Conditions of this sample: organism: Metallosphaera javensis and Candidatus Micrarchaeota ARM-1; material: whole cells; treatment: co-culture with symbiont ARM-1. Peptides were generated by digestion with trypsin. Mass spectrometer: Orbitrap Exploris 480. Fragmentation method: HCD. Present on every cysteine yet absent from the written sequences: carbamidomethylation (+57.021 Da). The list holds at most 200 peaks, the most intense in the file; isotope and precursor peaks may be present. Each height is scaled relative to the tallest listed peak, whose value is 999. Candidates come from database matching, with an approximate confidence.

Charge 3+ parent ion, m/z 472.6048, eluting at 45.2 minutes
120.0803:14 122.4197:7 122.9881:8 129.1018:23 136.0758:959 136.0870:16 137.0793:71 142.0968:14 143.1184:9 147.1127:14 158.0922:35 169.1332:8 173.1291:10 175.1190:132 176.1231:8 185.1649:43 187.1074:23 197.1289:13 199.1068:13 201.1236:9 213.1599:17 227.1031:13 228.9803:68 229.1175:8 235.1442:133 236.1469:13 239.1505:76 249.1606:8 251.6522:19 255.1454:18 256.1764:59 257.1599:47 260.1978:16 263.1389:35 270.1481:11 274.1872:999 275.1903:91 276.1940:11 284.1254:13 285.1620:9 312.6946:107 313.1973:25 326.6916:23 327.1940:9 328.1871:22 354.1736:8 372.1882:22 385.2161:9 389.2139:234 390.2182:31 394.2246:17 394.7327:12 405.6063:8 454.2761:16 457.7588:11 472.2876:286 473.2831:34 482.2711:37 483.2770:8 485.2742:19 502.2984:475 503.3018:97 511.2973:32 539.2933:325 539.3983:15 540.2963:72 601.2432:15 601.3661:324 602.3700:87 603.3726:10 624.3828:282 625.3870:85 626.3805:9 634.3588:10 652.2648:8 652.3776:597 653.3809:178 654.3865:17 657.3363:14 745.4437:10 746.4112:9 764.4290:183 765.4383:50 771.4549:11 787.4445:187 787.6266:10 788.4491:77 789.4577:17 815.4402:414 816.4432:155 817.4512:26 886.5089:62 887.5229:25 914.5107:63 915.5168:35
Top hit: VRPEGLYVLDVR, 0.99
Chemical formula: C64H106N18O18
Precursor error: -0.5 ppm
Explained intensity: 89%
Bonds covered: 9 of 11
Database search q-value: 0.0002
Measured neutral mass: 1414.793 Da
Residues the ladder does not order: V1-R2, P3-E4
Fragment matches: 175.1190 (y1) | 274.1872 (y2) | 389.2139 (y3) | 502.2984 (y4) | 251.6522 (y4^2) | 601.3661 (y5) | 764.4290 (y6) | 256.1764 (b2) | 482.2711 (b4) | 539.2933 (b5) | 270.1481 (b5^2) | 652.3776 (b6) | 326.6916 (b6^2) | 815.4402 (b7) | 914.5107 (b8) | 457.7588 (b8^2) | 158.0922 (y1-NH3) | 257.1599 (y2-NH3) | 372.1882 (y3-NH3) | 485.2742 (y4-NH3) | 239.1505 (b2-NH3) | 120.0803 (b2-NH3^2) | 454.2761 (a4) | 511.2973 (a5) | 624.3828 (a6) | 787.4445 (a7) | 886.5089 (a8) | 185.1649 (internal VL-CO) | 199.1068 (internal PE-CO) | 201.1236 (internal LD-CO) | 213.1599 (internal VL) | 227.1031 (internal PE) | 229.1175 (internal LD) | 235.1442 (internal YV-CO) | 263.1389 (internal YV) | 284.1254 (internal PEG) | 328.1871 (internal VLD) | 136.0758 (imm(Y)) | 137.0793 (imm(Y) M+1) | 176.1231 (y1 M+1) | 236.1469 (internal YV-CO M+1) | 275.1903 (y2 M+1) | 276.1940 (y2 M+2) | 327.1940 (b6^2 M+1) | 390.2182 (y3 M+1) | 483.2770 (b4 M+1) | 503.3018 (y4 M+1) | 540.2963 (b5 M+1) | 602.3700 (y5 M+1) | 603.3726 (y5 M+2) | 625.3870 (a6 M+1) | 653.3809 (b6 M+1) | 654.3865 (b6 M+2) | 765.4383 (y6 M+1) | 788.4491 (a7 M+1) | 789.4577 (a7 M+2) | 816.4432 (b7 M+1) | 817.4512 (b7 M+2) | 915.5168 (b8 M+1)